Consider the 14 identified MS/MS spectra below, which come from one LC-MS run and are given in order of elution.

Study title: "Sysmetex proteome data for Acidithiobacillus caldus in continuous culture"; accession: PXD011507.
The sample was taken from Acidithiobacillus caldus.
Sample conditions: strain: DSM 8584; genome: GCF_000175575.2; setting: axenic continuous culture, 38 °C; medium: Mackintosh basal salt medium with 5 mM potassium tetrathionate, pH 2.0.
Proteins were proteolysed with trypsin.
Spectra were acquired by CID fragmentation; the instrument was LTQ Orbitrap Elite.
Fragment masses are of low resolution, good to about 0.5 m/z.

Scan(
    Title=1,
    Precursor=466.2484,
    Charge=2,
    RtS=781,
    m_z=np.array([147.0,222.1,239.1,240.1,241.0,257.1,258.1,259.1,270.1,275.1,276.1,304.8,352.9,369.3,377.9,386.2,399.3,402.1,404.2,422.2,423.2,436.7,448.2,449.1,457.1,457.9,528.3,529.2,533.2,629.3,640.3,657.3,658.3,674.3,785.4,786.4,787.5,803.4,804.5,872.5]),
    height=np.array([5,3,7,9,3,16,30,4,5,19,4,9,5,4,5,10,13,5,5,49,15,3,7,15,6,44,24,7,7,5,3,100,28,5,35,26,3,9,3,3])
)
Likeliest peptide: RLEEEQK, 99%
Formula: C38H66N12O15 | Protein: Co-chaperonin GroES (groES, A0A1E7YR33)
Assignments: y1 (147.0), y2 (275.1), y3 (404.2), y4 (533.2), b2 (270.1), b3 (399.3), b4 (528.3), b5 (657.3), b6 (785.4), y2-H2O (257.1), y3-H2O (386.2), b5-NH3 (640.3), a5 (629.3), y2-NH3 or y4-H2O²⁺ (258.1), b4 isotope (529.2), b5 isotope (658.3)

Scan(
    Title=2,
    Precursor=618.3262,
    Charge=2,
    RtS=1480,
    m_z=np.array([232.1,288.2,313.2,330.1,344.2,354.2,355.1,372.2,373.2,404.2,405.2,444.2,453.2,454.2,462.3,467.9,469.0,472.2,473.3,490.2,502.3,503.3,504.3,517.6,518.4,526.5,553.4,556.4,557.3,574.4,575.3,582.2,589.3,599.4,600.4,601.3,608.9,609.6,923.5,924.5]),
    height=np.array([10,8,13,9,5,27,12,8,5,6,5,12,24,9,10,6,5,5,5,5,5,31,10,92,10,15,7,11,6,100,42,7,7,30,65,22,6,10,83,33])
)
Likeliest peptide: AIQPVDEQAHK, 90%
Formula: C53H86N16O18 | Protein: DUF4168 domain-containing protein (BAE27_03805, A0A1E7YQ07)
Assignments: y8 (923.5), y8²⁺ (462.3), y9²⁺ (526.5), b3 (313.2), y8-H2O²⁺ (453.2), prec-H2O²⁺ (609.6), y8 isotope (924.5)

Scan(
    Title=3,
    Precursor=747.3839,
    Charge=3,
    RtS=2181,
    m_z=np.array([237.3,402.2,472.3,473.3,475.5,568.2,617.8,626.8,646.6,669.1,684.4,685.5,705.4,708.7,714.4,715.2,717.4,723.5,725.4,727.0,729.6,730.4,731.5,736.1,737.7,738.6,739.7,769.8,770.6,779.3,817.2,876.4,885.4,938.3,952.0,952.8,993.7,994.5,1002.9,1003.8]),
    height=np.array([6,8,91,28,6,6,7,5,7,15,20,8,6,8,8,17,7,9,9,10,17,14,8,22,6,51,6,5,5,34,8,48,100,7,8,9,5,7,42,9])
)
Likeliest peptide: VHTAQAHYLAQAHQPDPSIR, 90%
Formula: C98H150N32O29 | Protein: Periplasmic heavy metal sensor (BAE27_15140, A0A1E7YIX3)
Assignments: y4 (472.3), y6 (684.4), y8²⁺ (475.5), y14²⁺ (817.2), y17²⁺ (952.0), y18²⁺ (1002.9), y18³⁺ (669.1), b2 (237.3), b12²⁺ (646.6), b13²⁺ (715.2), b14²⁺ (779.3), b16²⁺ (885.4), a7 (717.4), y4 isotope (473.3), y6 isotope (685.5)

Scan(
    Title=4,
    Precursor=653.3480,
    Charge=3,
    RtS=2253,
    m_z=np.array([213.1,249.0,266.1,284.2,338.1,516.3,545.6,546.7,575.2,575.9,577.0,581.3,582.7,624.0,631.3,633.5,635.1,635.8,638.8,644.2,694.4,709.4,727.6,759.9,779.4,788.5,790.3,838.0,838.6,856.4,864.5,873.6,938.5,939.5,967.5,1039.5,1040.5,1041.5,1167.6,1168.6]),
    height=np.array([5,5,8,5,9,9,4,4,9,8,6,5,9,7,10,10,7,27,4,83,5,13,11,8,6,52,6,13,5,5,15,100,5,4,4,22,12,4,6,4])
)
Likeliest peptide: IVAVGTPEAIAGNAHSHTGR, 90%
Formula: C83H136N28O27 | Protein: UvrABC system protein A (uvrA, A0A1E7YTT1)
Assignments: y6 (694.4), y14²⁺ (709.4), y15²⁺ (759.9), y16²⁺ (788.5), y17²⁺ (838.0), y18²⁺ (873.6), y18³⁺ (582.7), b2 (213.1), b3 (284.2), y16-H2O²⁺ (779.4), b3-H2O (266.1), b14-H2O²⁺ (624.0)

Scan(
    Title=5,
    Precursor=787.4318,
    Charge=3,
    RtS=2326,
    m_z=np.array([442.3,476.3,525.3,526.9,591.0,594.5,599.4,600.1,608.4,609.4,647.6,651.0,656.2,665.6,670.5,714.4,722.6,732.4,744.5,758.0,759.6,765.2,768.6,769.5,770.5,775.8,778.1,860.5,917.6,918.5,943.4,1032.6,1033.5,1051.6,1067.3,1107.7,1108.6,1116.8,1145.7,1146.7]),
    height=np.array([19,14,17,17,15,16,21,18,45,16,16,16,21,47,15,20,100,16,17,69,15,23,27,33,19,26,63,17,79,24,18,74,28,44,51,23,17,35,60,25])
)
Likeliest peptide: KVTISKENTTIIDGAGQQSEIK, 90%
Formula: C100H174N28O37 | Protein: Chaperonin GroEL (groEL, A0A1E7YW66)
Assignments: y4 (476.3), y6 (732.4), y8 (860.5), y9 (917.6), y10 (1032.6), y11 (1145.7), y20²⁺ (1067.3), y21²⁺ (1116.8), b4 (442.3), b11²⁺ (608.4), b13²⁺ (722.6), b18²⁺ (943.4), y6-H2O (714.4), b7-NH3 (769.5), b21²⁺ or y21-H2O²⁺ (1107.7), b7-NH3 isotope (770.5), y9 isotope (918.5), y10 isotope (1033.5), y11 isotope (1146.7)

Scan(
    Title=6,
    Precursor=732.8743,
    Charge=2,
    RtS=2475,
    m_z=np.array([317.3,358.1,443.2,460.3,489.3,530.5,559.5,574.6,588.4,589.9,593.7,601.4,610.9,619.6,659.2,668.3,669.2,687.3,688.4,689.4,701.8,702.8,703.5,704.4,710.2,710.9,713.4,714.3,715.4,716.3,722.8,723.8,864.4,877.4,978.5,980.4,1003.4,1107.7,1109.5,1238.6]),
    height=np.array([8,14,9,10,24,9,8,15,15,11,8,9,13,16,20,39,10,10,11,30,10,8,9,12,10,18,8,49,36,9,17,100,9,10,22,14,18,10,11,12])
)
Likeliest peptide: LLEEGDSQYLAAR, 90%
Formula: C63H101N17O23
Assignments: y3 (317.3), y9 (980.4), y10 (1109.5), y11 (1238.6), y6-NH3 (704.4), prec-H2O²⁺ (723.8)

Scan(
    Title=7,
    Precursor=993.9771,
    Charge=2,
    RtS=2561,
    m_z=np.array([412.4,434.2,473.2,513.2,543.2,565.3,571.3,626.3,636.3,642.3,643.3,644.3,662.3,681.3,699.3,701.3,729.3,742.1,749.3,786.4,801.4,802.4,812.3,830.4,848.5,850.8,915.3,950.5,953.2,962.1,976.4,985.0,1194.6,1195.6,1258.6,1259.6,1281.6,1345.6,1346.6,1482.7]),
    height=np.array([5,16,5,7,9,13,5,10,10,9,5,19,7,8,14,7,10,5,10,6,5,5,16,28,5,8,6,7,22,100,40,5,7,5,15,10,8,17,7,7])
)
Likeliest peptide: SAGAAFHSPNVM[Oxidation]GTGIYYK, 99%
Formula: C89H131N23O27S | Protein: Porin (BAE27_08655, A0A1E7YM41)
Assignments: y3 (473.2), y7 (801.4), y11 (1258.6), y12 (1345.6), y13 (1482.7), y13²⁺ (742.1), y15²⁺ (850.8), y18²⁺ (950.5), b7 (642.3), b8 (729.3), y5-NH3 (626.3), b17-H2O²⁺ (830.4), a8 (701.3), prec-H2O²⁺ (985.0), y11 isotope (1259.6), y12 isotope (1346.6)

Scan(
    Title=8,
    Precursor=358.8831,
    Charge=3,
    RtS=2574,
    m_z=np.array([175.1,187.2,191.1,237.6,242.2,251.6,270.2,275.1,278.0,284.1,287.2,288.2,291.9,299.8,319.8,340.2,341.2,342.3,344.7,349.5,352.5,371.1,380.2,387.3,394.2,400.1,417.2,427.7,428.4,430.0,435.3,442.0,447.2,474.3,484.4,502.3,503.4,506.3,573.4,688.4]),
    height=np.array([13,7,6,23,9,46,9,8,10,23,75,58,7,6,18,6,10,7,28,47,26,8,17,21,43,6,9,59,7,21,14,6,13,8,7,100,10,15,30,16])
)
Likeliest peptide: KLPYADVLR, 99%
Formula: C50H83N13O13 | Protein: Uncharacterized protein (BAE27_00950, A0A1E7YQX4)
Assignments: y1 (175.1), y2 (288.2), y3 (387.3), y7²⁺ (417.2), b2 (242.2), b6 (688.4), b6²⁺ (344.7), b7²⁺ (394.2), y2-H2O (270.2), b8-H2O²⁺ (442.0), y4²⁺ or b4²⁺ (251.6), y5²⁺ or b5²⁺ (287.2), y4 or b4 (502.3), y5 or b5 (573.4)

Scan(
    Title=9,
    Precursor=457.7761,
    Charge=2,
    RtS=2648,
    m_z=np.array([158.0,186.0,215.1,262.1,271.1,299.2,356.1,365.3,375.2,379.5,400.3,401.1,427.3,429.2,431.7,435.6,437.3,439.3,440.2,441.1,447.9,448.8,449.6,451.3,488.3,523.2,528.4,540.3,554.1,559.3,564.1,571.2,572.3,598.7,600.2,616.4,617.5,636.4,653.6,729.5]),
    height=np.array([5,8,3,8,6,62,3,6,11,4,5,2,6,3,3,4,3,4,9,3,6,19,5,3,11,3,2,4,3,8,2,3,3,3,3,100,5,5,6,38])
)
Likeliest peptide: NAIGAILSR, 99%
Formula: C39H71N13O12 | Protein: Nucleoside diphosphate kinase (ndk, A0A1E7YTN7)
Assignments: y2 (262.1), y3 (375.2), y4 (488.3), y5 (559.3), y6 (616.4), y7 (729.5), y7²⁺ (365.3), b2 (186.0), b3 (299.2), b4 (356.1), b5 (427.3), b6 (540.3), b6-NH3 (523.2), b7-NH3 (636.4), prec-H2O²⁺ (448.8), y6 isotope (617.5)

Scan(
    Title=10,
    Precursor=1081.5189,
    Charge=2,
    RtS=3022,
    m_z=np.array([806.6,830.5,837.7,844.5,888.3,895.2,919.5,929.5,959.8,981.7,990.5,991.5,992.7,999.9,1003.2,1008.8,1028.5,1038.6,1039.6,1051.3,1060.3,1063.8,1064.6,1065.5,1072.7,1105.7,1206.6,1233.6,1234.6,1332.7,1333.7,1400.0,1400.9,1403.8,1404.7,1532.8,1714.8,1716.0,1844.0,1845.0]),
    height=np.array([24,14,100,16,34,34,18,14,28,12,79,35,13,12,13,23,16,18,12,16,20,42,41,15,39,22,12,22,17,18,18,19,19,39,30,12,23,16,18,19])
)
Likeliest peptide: MLEDAAQAVQDARWEEATK, 99%
Formula: C91H144N26O33S | Protein: Cation-binding protein (BAE27_10870, A0A1E7YL34)
Assignments: y7 (919.5), y8 (990.5), y9 (1105.7), y10 (1233.6), y11 (1332.7), y12 (1403.8), y15²⁺ (837.7), y16²⁺ (895.2), y17²⁺ (959.8), b8 (830.5), b9 (929.5), b15 (1714.8), b16 (1844.0), prec-H2O²⁺ (1072.7), y8 isotope (991.5), y10 isotope (1234.6), y11 isotope (1333.7), y12 isotope (1404.7), b15 isotope (1716.0), b16 isotope (1845.0)

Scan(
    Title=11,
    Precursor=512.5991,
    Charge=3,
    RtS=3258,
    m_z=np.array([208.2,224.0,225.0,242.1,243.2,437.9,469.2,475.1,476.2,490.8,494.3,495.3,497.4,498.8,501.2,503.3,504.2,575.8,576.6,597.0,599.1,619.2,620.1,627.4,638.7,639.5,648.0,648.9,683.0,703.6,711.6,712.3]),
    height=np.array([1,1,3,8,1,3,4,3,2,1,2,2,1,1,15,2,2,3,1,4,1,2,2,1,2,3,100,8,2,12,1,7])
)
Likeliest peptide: LQGSYIFGGHGPFR, 99%
Formula: C72H102N20O18
Assignments: y8²⁺ (437.9), y10²⁺ (575.8), y12²⁺ (648.0), y13³⁺ (475.1), b2 (242.1), b2-NH3 (225.0)

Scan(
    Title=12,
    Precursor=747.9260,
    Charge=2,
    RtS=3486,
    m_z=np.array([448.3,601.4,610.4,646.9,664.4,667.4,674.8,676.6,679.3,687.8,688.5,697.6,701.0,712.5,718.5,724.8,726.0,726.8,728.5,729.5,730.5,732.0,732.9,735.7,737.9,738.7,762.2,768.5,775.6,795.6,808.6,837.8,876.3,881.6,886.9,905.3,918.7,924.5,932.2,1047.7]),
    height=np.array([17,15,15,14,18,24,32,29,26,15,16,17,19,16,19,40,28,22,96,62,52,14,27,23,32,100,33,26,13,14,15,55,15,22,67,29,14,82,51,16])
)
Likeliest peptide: SSVLNLLTGHGGLAR, 90%
Formula: C64H111N21O20 | Protein: Probable GTP-binding protein EngB (engB, A0A1E7YWX3)
Assignments: y6 (610.4), y7 (667.4), y8 (768.5), y9 (881.6), prec-H2O²⁺ (738.7)

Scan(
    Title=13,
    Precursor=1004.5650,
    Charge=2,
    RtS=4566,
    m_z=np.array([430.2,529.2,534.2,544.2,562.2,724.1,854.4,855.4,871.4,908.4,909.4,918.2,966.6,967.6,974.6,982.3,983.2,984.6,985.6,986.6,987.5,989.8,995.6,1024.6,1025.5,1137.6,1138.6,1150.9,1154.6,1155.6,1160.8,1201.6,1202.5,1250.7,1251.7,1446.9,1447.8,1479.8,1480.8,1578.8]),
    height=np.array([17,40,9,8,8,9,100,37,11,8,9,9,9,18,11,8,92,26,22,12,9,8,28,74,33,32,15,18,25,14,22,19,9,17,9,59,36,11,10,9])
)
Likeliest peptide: VPDSYPVLLGLPIDVPSAR, 99%
Formula: C93H150N22O27 | Protein: Small-conductance mechanosensitive channel (BAE27_14165, A0A1E7YJL4)
Assignments: y4 (430.2), y5 (529.2), y8 (854.4), y9 (967.6), y10 (1024.6), y11 (1137.6), y12 (1250.7), y14 (1446.9), y14²⁺ (724.1), b5 (562.2), b8 (871.4), b9 (984.6), b11 (1154.6), b12 (1251.7), b14 (1479.8), b15 (1578.8), b5-H2O (544.2), b9-H2O (966.6), a5 (534.2), prec-H2O²⁺ (995.6), y8 isotope (855.4), y10 isotope (1025.5), y11 isotope (1138.6), b11 isotope (1155.6), y14 isotope (1447.8), b14 isotope (1480.8)

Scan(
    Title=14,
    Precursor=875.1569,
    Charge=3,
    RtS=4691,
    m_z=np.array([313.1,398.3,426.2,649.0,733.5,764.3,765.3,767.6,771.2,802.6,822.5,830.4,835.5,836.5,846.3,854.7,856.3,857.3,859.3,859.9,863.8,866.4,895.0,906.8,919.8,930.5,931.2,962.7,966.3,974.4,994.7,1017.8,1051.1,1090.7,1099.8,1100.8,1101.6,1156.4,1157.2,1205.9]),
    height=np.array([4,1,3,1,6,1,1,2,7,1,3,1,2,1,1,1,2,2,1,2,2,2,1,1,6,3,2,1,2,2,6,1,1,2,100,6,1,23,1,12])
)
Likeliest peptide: VNVLPLGAAALAGTTFPIDRWDVAR, 90%
Formula: C120H191N33O33
Assignments: y13²⁺ (767.6), y15²⁺ (859.9), y17²⁺ (930.5), y19²⁺ (994.7), y21²⁺ (1099.8), y21³⁺ (733.5), y22²⁺ (1156.4), y22³⁺ (771.2), y23²⁺ (1205.9), b3 (313.1), b4 (426.2), b9 (835.5), b12 (1090.7), b9 isotope (836.5)